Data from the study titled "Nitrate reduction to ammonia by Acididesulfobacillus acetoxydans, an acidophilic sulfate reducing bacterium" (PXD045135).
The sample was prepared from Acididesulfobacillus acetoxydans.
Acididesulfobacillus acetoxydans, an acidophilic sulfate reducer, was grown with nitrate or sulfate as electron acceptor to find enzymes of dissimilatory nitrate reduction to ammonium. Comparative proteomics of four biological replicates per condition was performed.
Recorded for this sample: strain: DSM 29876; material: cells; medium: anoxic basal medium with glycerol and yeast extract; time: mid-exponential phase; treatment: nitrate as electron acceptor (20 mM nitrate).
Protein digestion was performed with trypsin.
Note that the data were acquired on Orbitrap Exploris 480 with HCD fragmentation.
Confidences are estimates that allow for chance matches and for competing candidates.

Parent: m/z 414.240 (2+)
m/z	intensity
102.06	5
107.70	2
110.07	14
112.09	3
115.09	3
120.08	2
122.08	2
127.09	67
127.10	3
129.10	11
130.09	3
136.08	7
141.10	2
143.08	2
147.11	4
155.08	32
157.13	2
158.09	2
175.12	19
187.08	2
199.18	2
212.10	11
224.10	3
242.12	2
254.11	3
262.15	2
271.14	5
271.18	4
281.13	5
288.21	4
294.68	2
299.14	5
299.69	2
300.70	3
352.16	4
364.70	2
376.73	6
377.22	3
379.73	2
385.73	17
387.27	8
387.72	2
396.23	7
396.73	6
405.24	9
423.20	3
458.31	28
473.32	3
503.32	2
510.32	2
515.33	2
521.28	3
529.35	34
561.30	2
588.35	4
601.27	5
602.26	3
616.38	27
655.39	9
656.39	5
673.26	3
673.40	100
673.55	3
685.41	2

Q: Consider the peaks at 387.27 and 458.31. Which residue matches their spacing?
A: The distance between the peaks is 71.04, which fits the residue mass of alanine (A), 71.04.

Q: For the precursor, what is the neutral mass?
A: The m/z less the proton mass (1.00728), all multiplied by 2, is 826.465 Da.

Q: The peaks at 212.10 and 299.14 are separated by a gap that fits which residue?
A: The difference is 87.04, which corresponds to serine (S), residue mass 87.03.

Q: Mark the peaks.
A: 175.12 = y1 | 288.21 = y2 | 387.27 = y3 | 458.31 = y4 | 529.35 = y5 | 616.38 = y6 | 673.40 = y7 | 385.73 = y8++ | 155.08 = b2 | 212.10 = b3 | 299.14 = b4 | 158.09 = y1-NH3 | 271.18 = y2-NH3 | 299.69 = y6-H2O++ | 655.39 = y7-H2O | 376.73 = y8-H2O++ | 281.13 = b4-H2O | 352.16 = b5-H2O | 423.20 = b6-H2O | 127.09 = a2 | 271.14 = a4 | 405.24 = prec-H2O++ | 115.09 = int(AA-CO) | 143.08 = int(AA) | 224.10 = int(PGS-H2O) | 242.12 = int(PGS) | 112.09 = immonium R-NH3

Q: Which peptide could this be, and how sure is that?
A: GPGSAAVIR (very likely)

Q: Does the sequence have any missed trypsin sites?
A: Zero.

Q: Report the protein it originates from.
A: Cobalt-precorrin-3B C(17)-methyltransferase (DEACI_2577, A0A8S0XC25), residues 183 to 191.

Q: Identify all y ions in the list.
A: y1, y2, y3, y4, y5, y6, y7 and y8.

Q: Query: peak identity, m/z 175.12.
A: Peak m/z 175.12 -> y1: the last residue (R), charge 1+.